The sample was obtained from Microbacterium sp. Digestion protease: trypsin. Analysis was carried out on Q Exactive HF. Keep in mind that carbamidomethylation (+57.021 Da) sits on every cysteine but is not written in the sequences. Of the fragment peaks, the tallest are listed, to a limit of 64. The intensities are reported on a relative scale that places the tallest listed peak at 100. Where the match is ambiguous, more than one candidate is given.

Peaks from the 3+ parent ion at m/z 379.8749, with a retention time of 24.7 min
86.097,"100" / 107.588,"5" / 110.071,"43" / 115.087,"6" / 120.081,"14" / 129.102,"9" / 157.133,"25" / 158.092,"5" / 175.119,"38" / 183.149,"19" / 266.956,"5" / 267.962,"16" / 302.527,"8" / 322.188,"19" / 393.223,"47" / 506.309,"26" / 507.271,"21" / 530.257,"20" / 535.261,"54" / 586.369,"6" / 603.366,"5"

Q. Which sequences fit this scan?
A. YRGSAPLAFR (90%)

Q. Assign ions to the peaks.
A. imm L/I (86.097), imm F (120.081), y1-NH3 (158.092), y1 (175.119), y2 (322.188), y3 (393.223), y4 (506.309), a5 (507.271), b5 (535.261), y5 (603.366)

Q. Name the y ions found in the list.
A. y1, y2, y3, y4 and y5.